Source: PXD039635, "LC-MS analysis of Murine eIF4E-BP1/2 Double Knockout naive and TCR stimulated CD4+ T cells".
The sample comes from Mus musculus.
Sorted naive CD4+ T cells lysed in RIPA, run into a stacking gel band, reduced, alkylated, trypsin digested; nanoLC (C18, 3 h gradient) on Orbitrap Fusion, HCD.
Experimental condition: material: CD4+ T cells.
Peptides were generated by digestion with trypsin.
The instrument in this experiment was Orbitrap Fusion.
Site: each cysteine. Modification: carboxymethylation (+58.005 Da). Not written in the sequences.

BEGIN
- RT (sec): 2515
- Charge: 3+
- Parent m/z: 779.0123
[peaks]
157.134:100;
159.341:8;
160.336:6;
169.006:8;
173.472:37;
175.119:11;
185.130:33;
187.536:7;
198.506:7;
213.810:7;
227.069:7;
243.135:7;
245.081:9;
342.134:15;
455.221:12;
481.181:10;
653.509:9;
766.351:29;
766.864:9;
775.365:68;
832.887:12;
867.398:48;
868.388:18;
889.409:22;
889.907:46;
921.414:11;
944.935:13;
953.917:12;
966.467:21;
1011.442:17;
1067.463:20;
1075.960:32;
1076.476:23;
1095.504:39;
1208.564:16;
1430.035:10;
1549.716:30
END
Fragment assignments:
766.351 y6
867.398 y7
966.467 y8
1095.504 y9
1549.716 y13
775.365 y13(2+)
889.409 y16(2+)
953.917 y17(2+)
1011.442 y18(2+)
1075.960 y19(2+)
185.130 b2
766.864 y13-NH3(2+)
944.935 y17-H2O(2+)
1067.463 y19-NH3(2+)
157.134 a2
227.069 ED-H2O internal
243.135 IE internal
245.081 ED internal
342.134 PDE internal
455.221 PDEI internal
889.907 y16(2+)+i
Proposed peptides:
1. AIEDEGGNPDEIEVTSECNKK: near certain, 99%
Modifications: only the fixed ones
Calculated mass: 2334.0169 Da
Error: -0.8 ppm
Explained intensity: 75%
Backbone bonds with an ion: 9 of 20
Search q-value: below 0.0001
Taxon: Mus musculus
Stretches of unproven order: A1-I2, G6-N8, P9-I12, S16-K21